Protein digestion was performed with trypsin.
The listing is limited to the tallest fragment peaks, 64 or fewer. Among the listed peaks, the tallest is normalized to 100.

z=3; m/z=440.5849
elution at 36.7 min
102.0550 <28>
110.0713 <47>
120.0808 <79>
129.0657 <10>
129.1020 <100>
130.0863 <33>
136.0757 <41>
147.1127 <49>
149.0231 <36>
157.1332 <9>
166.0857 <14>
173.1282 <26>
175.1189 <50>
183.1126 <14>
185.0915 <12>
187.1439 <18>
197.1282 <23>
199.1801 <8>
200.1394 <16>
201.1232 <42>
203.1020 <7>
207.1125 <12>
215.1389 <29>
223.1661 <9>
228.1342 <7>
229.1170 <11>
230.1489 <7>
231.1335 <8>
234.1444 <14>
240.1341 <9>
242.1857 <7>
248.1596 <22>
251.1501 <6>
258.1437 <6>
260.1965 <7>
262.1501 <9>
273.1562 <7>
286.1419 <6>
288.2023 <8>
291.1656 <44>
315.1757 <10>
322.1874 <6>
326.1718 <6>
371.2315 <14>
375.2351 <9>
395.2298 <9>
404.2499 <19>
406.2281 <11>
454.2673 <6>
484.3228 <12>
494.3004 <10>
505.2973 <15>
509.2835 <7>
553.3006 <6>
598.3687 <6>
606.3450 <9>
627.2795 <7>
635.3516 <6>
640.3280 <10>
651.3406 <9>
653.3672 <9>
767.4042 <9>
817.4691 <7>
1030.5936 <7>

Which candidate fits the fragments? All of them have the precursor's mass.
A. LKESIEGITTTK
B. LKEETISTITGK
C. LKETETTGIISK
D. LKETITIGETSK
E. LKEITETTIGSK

Answer: E (LKEITETTIGSK). Matched b and y ions stand at 4 for A, 4 for B, 4 for C, 4 for D and 8 for E.

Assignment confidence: firm
Annotated peaks:
147.11  y1
234.14  y2
291.17  y3
404.25  y4
505.30  y5
606.35  y6
242.19  b2
371.23  b3
129.10  y1-H2O
130.09  y1-NH3
273.16  y3-H2O
102.06  immonium E